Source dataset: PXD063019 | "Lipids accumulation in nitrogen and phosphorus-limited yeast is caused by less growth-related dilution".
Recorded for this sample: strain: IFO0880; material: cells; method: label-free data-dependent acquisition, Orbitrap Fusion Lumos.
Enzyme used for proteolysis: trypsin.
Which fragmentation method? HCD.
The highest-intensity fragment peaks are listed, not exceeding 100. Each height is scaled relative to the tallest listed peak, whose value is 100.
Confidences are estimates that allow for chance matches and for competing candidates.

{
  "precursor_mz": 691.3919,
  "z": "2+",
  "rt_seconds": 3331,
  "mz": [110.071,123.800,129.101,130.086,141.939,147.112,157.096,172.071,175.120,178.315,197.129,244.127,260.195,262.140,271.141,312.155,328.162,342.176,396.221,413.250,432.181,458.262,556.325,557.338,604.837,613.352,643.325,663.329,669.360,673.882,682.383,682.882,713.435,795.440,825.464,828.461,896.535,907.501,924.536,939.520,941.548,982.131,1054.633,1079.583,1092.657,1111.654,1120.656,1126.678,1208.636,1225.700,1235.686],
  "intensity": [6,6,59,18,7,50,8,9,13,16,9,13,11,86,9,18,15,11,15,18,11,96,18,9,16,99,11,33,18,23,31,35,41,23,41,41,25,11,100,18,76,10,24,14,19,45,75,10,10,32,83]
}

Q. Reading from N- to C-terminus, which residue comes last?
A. Lysine (K)

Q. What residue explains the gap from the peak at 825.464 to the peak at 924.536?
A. Observed 99.072, residue mass 99.068, matched to valine (V).

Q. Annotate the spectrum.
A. 147.11: y1+ +K; 262.14: y2+ +D; 458.26: y4+ +PV; 557.34: y5+ +V; 713.44: y6+ +R; 828.46: y7+ +D; 941.55: y8+ +L; 1054.63: y9+ +L; 1111.65: y10+ +G; 556.33: y10++; 1225.70: y11+ +N; 613.35: y11++; 157.10: b2+ +GV; 271.14: b3+ +N; 328.16: b4+ +G; 669.36: b7+ +LLD; 825.46: b8+ +R; 924.54: b9+ +V; 1120.66: b11+ +PV; 1235.69: b12+ +D; 130.09: y1-NH3+; 244.13: y2-H2O+; 604.84: y11-NH3++; 907.50: b9-NH3+; 129.10: a2+; 896.54: a9+; 1092.66: a11+; 682.88: precursor-NH3++; 172.07: NG internal; 197.13: VP internal; 312.16: PVD internal

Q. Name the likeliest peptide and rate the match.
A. {"GVNGLLDRVPVDK": "99%"}

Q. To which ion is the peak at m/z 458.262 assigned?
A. m/z 458.262 is assigned as y4+, that is, the last 4 residues (PVDK), charge 1+.